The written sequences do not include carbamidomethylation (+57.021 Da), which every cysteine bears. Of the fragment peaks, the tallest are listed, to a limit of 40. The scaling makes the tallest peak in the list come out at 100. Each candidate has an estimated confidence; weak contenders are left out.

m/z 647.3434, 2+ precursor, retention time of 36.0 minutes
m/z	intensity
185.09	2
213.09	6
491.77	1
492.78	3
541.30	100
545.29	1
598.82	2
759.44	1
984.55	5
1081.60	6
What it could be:
  PDPPQGLRVESV, probability 90%
Theoretical neutral mass: 1292.6725 Da
Precursor mass error: -0.2 ppm
Intensity explained: 99%
Bonds covered: 5 of 11
Neutral mass: 1292.672 Da
Residues the ladder does not order: P4-Q5, G6-E10, S11-V12
Peak labels: 541.30 y_10^2+; 213.09 b_2; 1081.60 y_10; 984.55 y_9; 492.78 y_9^2+; 598.82 y_11^2+; 185.09 a_2; 759.44 y_7; 545.29 b_10^2+

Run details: How were the ions fragmented? By HCD. No biological sample was used; the peptides were synthesised.